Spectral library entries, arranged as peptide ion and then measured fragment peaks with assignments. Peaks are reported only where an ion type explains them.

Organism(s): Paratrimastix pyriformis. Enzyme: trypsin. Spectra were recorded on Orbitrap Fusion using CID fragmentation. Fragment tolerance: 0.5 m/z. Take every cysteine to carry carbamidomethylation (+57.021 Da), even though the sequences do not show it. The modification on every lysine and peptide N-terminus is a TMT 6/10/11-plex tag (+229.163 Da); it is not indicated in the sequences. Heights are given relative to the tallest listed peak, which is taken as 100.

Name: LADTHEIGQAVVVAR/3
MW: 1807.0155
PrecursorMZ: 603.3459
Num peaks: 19
345.31 9 y3
384.24 25 b5(2+)
444.26 13 y4
448.66 85 b6(2+)
505.27 100 b7(2+)
529.32 72 b3
530.29 8 b3+i
533.73 29 b8(2+)
543.24 16 y5
581.33 19 y11-17(2+) or y11-18(2+)
614.28 15 y6
630.41 9 b4
633.24 22 b10(2+)
640.38 71 y12(2+)
682.99 13 b11(2+)
742.36 15 y7
799.50 48 y8
912.53 31 y9
1041.68 13 y10
Confidence in the match: 99%

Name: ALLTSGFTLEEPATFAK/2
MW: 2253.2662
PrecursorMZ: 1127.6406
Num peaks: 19
386.44 17 a2
414.32 42 b2
594.25 14 y3
697.30 16 b5-18
715.27 12 b5
772.44 28 b6
863.51 100 y6
864.52 54 y6+i
891.45 18 a7
919.30 32 b7
992.37 32 y7
1020.56 31 b8
1021.58 11 b8+i
1234.77 30 y9
1262.84 39 b10
1263.87 36 b10+i
1391.85 58 b11
1539.90 17 y12
1626.93 14 y13
Confidence in the match: 99%

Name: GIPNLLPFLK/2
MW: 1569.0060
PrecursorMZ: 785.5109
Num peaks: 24
259.24 4 a1
287.20 16 b1
372.28 23 a2
376.25 15 y1
400.26 47 b2
401.06 2 b2+i
489.36 8 y2
586.04 3 y8(2+)
611.33 5 b4
636.36 2 y3
696.45 7 a5
716.42 2 y4-17
724.38 22 b5
733.43 100 y4
734.57 7 y4+i
809.47 6 a6
837.58 61 b6
846.49 18 y5
959.68 4 y6
1073.61 2 y7
1170.78 96 y8
1171.63 13 y8+i
1194.72 8 b9
1195.71 2 b9+i
Confidence in the match: 99%